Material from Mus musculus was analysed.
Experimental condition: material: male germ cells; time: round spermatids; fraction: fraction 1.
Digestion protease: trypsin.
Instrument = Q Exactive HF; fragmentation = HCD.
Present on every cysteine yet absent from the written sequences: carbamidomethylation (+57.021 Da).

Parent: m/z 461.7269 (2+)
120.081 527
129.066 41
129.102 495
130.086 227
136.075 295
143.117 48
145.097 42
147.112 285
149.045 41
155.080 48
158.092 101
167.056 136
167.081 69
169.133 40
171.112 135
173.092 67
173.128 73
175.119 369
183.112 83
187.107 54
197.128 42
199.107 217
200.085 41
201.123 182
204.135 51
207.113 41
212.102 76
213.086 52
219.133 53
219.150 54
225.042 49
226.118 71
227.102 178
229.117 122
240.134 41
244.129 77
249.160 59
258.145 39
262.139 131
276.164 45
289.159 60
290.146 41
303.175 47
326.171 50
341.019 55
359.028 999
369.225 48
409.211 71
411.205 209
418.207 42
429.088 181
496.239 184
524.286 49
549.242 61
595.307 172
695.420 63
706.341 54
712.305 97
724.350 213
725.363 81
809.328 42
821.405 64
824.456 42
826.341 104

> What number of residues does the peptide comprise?
It contains 8 residues.

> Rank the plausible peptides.
#1 TPEVSFDK | 99%

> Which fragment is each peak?
immonium F (120.081), y1-H2O (129.102), y1-NH3 (130.086), y1 (147.112), a2 (171.112), b2 (199.107), y2-H2O (244.129), y2 (262.139), internal-PEV (326.171), y3 (409.211), y7(2+) (411.205), y4 (496.239), y5 (595.307), y6-H2O (706.341), y6 (724.350), y7 (821.405)

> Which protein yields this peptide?
Complex I intermediate-associated protein 30, mitochondrial (Ndufaf1, Q9CWX2), residues 78 to 85.

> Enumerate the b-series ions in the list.
b2.

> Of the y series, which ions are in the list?
y1, y2, y3, y4, y5, y6 and y7.

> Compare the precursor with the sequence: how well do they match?
From the calculated m/z, 461.7295, an error of -5.5 ppm follows.